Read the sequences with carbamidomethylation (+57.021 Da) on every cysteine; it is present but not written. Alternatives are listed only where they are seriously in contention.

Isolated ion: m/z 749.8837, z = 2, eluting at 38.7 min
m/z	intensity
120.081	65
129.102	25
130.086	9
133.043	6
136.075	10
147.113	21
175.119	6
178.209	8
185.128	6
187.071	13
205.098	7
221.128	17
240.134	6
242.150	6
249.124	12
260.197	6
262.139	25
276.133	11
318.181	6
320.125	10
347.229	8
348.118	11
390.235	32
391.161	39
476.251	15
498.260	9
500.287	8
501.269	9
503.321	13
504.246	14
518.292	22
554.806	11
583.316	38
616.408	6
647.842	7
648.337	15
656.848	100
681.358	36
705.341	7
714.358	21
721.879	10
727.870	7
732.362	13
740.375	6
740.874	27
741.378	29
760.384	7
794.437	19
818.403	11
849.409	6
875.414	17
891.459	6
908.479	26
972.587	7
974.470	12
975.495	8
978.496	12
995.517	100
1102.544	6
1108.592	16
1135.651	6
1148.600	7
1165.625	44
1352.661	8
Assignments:
mz,ion
147.113,y1 +K
262.139,y2 +D
390.235,y3 +K
518.292,y4 +Q
681.358,y5 +Y
794.437,y6 +L
908.479,y7 +N
995.517,y8 +S
498.260,y8^2
1108.592,y9 +L
554.806,y9^2
1165.625,y10 +G
583.316,y10^2
656.848,y11^2 +F
714.358,y12^2 +D
187.071,b2 +AD
391.161,b4 +FG
504.246,b5 +L
818.403,b8 +SNL
1352.661,b12
129.102,y1-H2O
130.086,y1-NH3
500.287,y4-H2O
501.269,y4-NH3
891.459,y7-NH3
978.496,y8-NH3
1148.600,y10-NH3
647.842,y11-H2O^2
648.337,y11-NH3^2
476.251,a5
740.874,parent-H2O^2
741.378,parent-NH3^2
205.098,internal FG
318.181,internal FGL
320.125,internal DFG
120.081,imm F
136.075,imm Y
Ranked matches:
1. ADFGLSNLYQKDK, 0.99
Formula: C67H103N17O22 | Calculated monoisotopic mass: 1497.7464 Da | Mass error: +4.3 ppm | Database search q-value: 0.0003 | Cleavage: one end was not made by the enzyme | Order not fixed by the main ion series: none

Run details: Conditions of this sample: run type: standard; material: synthetic tryptic peptide pool. Fragmentation was carried out by HCD, with Orbitrap Fusion ETD as the instrument. The sample consists of synthetic peptides.